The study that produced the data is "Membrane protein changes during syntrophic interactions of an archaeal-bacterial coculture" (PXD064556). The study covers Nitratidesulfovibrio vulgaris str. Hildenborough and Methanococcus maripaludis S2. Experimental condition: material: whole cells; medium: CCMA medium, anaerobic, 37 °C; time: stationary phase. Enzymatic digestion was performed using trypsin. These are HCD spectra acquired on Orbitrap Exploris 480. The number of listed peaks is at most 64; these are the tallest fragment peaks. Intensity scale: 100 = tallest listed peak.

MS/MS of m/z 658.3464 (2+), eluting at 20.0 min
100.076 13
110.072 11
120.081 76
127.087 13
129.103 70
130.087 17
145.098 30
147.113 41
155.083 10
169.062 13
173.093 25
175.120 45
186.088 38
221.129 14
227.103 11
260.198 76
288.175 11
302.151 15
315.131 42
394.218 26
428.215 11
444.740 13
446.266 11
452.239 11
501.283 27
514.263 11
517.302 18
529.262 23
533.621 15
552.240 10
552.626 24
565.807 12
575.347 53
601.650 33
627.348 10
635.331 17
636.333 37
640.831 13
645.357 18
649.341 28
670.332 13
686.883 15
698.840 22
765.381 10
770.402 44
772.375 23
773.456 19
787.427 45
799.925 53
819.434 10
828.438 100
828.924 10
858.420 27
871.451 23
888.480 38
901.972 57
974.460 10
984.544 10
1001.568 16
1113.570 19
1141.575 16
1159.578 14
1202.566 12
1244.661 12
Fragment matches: b2-NH3 169.062 | y1 175.120 | b2 186.088 | b3 315.131 | y6++ 394.218 | b4 428.215 | y7++ 444.740 | y8++ 501.283 | b5 529.262 | y9++ 565.807 | y4 575.347 | prec-H2O++ 649.341 | y6-NH3 770.402 | y6 787.427 | y7-NH3 871.451 | y7 888.480 | y8-NH3 984.544 | y8 1001.568 | y9-NH3 1113.570 | b10 1141.575
Candidates:
1) GQELTPDIMRR: very high
Mods: none; Formula: C54H94N18O18S; Bonds covered: 6 of 10; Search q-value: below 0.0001; Organism: Nitratidesulfovibrio vulgaris; Precursor neutral mass: 1314.678 Da; Residues whose order the peaks leave open: G1-Q2, P6-D7, I8-R10
Looks chimeric with: ATFGPEKDQLDKQAADLK [z=3] - y1 147.113 | b2 173.093 | y2 260.198 | y4 446.266 | y5 517.302 | y6 645.357 | y7 773.456 | b9 974.460 | b11 1202.566 | y11 1244.661